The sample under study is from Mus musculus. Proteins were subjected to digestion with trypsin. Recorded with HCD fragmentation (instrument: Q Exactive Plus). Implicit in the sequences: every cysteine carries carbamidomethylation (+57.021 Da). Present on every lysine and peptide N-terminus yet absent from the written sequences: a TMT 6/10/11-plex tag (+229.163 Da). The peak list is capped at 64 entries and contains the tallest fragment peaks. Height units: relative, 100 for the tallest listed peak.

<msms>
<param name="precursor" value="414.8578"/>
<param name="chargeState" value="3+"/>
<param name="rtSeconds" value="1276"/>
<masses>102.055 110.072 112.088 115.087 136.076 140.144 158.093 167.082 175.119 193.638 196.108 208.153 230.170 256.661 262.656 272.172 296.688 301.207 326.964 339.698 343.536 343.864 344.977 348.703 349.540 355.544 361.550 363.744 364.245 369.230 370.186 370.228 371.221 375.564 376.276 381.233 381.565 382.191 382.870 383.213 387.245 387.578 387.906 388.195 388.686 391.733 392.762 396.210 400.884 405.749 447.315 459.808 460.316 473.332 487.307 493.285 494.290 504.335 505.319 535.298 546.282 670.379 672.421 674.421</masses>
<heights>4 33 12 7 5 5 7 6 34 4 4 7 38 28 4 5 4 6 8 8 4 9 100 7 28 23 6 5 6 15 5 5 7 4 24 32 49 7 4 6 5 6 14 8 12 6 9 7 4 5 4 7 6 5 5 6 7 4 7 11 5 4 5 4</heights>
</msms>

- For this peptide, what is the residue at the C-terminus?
  Arginine, written R.

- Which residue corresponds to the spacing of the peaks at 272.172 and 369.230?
  They sit 97.058 apart, and that matches proline (P) (residue mass 97.053).

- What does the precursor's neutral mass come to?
  The m/z less the proton mass (1.00728), all multiplied by 3, is 1241.552 Da.

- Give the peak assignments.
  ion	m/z
y1	175.119
y2	272.172
y3	369.230
b1++	193.638
y1-NH3	158.093
y5-H3PO4	535.298
b3-H3PO4++	256.661
b5-H3PO4++	388.686
immonium R-NH3	112.088
intact tag	230.170

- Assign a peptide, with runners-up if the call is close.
  #1 RGS(ph)PS(ph)PPR [98%]

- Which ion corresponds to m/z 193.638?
  The signal at m/z 193.638 corresponds to b1++, namely the first residue (R), charge 2+.

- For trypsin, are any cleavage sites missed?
  The count is 1, after R1.

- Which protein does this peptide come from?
  Zinc finger protein 318 (Znf318, Q99PP2), residues 77 to 84.

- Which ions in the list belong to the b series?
  b1.